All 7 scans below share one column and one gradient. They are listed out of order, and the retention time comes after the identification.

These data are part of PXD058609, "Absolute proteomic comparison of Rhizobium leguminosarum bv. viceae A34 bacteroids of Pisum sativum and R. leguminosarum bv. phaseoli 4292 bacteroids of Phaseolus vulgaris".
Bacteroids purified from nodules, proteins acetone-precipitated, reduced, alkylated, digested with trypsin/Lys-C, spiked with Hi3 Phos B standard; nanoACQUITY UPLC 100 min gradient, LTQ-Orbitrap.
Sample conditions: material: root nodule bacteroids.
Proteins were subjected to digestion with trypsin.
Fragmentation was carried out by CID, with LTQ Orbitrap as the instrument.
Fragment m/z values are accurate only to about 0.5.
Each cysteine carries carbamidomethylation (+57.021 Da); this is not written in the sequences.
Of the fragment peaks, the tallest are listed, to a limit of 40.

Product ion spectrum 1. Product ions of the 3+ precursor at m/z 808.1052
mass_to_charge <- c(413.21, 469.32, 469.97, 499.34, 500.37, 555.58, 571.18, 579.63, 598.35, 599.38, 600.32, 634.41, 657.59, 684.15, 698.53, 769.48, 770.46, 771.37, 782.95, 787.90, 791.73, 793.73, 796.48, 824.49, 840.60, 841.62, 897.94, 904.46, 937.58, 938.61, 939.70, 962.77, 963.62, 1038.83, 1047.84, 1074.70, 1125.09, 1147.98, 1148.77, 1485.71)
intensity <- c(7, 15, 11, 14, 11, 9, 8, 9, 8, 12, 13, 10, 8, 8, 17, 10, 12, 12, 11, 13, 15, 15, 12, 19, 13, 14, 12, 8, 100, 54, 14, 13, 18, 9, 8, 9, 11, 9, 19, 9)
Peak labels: y3 +HTR = 413.21, y4 +S = 500.37, y5 +V = 599.38, y6 +V = 698.53, y7 +A = 769.48, y8 +A = 840.60, y9 +P = 937.58, y9^2 = 469.32, y11^2 +AT = 555.58, y15^2 = 791.73, y19^2 = 962.77, y21^2 +GI = 1047.84, y23^2 +SI = 1147.98, b5 = 499.34, b6 +V = 598.35, b8 +AT = 770.46, b9 +A = 841.62, b12^2 +EVE = 600.32, b13^2 +D = 657.59, b15 +AT = 1485.71, b9-17 = 824.49, b14-18^2 = 684.15, y21-18^2 or y10 = 1038.83, y9 13C = 938.61
ID: KSIGIVATAEVEDATPAAVVSHTR, probability 99%
RT (min): 64.0

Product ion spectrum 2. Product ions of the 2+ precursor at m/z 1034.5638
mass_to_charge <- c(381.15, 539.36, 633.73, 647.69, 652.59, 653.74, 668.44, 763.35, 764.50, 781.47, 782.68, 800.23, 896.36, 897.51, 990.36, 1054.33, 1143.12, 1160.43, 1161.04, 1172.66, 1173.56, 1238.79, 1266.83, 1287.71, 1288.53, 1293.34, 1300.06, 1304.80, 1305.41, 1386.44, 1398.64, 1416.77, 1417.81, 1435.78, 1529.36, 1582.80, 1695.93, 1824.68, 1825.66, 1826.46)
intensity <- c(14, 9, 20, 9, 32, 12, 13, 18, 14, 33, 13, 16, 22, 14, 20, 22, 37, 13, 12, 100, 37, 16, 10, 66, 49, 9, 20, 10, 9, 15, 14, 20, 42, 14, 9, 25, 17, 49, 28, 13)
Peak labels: y10 = 1172.66, y11 +D = 1287.71, y12 +E = 1416.77, b6 = 539.36, b7 +I = 652.59, b8 +E = 781.47, b9 +D = 896.36, b13 = 1304.80, b14 +M = 1435.78, b15 +F = 1582.80, b16 +L = 1695.93, y12-18 = 1398.64, b8-18 = 763.35, b14-18 = 1417.81, b7 13C = 653.74, b9 13C = 897.51, y10 13C = 1173.56, y11 13C = 1288.53
ID: GLLIAAIEDPDPVMFLEPK, probability 99%
RT (min): 98.7

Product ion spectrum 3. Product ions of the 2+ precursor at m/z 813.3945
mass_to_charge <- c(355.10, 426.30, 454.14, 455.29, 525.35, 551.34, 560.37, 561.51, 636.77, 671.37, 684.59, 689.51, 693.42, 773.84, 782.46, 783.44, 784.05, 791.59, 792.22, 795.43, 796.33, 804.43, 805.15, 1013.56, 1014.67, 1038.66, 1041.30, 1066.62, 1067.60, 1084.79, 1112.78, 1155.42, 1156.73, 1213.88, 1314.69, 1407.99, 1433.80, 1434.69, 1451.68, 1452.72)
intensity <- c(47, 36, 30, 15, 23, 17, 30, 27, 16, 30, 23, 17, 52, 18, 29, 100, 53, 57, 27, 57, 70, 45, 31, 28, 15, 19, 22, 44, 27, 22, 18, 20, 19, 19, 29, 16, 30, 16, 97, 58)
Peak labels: y4 = 560.37, y5 +E = 689.51, y9^2 = 551.34, y11^2 +VA = 636.77, y12^2 +N = 693.42, b3 +(-17.03)-QEN = 355.10, b4 +V = 454.14, b5 +A = 525.35, b10 = 1066.62, b11 +F = 1213.88, b12 +T = 1314.69, b13 +H = 1451.68, y8-17 = 1013.56, y12-18^2 = 684.59, b13-18 = 1433.80, a4 = 426.30, a10 = 1038.66, precursor-18^2 = 804.43, y8-17 13C = 1014.67, b10 13C = 1067.60, b13 13C = 1452.72
ID: (-17.03)-QENVAAGQREFTHR, probability 99%
RT (min): 41.5

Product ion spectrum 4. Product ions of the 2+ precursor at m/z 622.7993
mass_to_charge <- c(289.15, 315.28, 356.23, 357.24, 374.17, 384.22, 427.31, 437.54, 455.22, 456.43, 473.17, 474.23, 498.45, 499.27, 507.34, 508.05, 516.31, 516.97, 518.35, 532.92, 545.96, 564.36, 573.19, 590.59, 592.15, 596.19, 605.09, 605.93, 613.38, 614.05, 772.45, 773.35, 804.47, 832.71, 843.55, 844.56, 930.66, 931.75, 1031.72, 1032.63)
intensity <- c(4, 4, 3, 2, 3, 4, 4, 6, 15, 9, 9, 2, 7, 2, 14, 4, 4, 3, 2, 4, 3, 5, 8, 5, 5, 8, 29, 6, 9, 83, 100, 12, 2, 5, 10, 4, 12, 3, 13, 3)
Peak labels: y2 +NR = 289.15, y6 = 772.45, y7 +A = 843.55, y8 +S = 930.66, y9 +T = 1031.72, y9^2 = 516.31, y10^2 +N = 573.19, b3 +VNT = 315.28, b5 +SA = 473.17, y9-18^2 = 507.34, b4-18 = 384.22, b5-18 = 455.22, precursor-18^2 = 614.05, b5 13C = 474.23, y6 13C = 773.35, y7 13C = 844.56, y8 13C = 931.75, y9 13C = 1032.63
ID: VNTSAPEQENR, probability 99%
RT (min): 26.2

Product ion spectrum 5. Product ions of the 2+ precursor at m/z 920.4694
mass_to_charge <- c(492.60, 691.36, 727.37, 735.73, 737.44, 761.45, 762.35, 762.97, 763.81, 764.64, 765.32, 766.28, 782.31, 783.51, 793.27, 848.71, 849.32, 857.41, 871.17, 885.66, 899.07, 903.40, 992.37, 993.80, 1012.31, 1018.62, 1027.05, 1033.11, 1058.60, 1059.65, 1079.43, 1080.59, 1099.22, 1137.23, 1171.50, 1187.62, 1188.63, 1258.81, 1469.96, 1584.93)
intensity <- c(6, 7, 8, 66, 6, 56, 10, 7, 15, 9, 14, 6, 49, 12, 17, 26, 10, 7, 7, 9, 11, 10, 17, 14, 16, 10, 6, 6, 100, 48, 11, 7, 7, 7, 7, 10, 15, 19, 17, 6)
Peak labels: y7 = 761.45, y8 +S = 848.71, y10 +PL = 1058.60, y11 +E = 1187.62, y12 +A = 1258.81, y14 +PN = 1469.96, y14^2 = 735.73, y15 +D = 1584.93, y15^2 = 793.27, y16^2 +L = 849.32, b8 = 782.31, b10 +PL = 992.37, b11 +S = 1079.43, b8-17 = 765.32, y7 13C = 762.35, b8-17 13C = 766.28, y10 13C = 1059.65, b11 13C = 1080.59
ID: AALDPNAEPLSPGDFIGR, probability 99%
RT (min): 73.5

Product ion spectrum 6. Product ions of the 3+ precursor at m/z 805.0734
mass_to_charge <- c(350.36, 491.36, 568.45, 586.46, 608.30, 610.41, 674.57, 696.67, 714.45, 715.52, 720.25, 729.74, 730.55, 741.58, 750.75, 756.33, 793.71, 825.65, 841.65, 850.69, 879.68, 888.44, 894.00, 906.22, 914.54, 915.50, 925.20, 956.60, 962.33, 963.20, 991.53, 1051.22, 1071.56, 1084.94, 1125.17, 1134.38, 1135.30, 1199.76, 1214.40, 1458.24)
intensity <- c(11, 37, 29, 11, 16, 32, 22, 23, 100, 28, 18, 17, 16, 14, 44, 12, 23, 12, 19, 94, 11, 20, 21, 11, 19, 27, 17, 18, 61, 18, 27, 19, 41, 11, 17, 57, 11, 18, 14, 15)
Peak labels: y6 = 714.45, y8 +LE = 956.60, y9 +D = 1071.56, y10 +K = 1199.76, y12^2 +HY = 750.75, y14^2 +FE = 888.44, y15^2 +F = 962.33, b4 = 491.36, b7 +FFE = 914.54, b9 +HY = 1214.40, b11^2 +KD = 729.74, b13^2 +LE = 850.69, b16^2 +PGK = 991.53, b17^2 +W = 1084.94, b18^2 +V = 1134.38, y12-18^2 = 741.58, y14-18^2 = 879.68, b13-18^2 = 841.65, b18-18^2 = 1125.17, a5 = 610.41, y6 13C = 715.52
ID: (-17.03)-QIEHFFEHYKDLEPGKWVK, probability 99%
RT (min): 77.6

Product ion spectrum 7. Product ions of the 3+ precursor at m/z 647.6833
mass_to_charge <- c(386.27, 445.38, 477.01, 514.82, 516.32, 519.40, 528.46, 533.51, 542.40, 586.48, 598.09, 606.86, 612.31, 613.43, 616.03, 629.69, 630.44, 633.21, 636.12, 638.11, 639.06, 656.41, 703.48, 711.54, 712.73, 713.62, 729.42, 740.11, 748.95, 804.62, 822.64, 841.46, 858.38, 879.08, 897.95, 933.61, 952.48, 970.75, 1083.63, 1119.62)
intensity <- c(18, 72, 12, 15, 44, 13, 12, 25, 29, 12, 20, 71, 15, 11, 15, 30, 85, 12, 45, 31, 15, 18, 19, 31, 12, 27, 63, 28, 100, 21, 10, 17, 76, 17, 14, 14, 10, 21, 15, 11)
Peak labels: y5 = 445.38, y6 +A = 516.32, y7 +N = 630.44, y8 +V = 729.42, y9 +E = 858.38, y13^2 = 616.03, y17^2 = 822.64, y18^2 +I = 879.08, y18^3 = 586.48, b7 = 711.54, b11 = 1083.63, b11^2 = 542.40, b12^2 +E = 606.86, b14^2 +VN = 713.62, b15^2 +A = 748.95, b19^2 = 897.95, y9-17 = 841.46, b10-18^2 = 477.01, b11-18^2 = 533.51, b12-18^2 = 598.09, b15-18^2 = 740.11, b6 or y7-18 = 612.31, b13^2 or y14-18^2 = 656.41, b7 13C = 712.73
ID: ALIGKEVGDSIEVNAPGGSK, probability 99%
RT (min): 56.5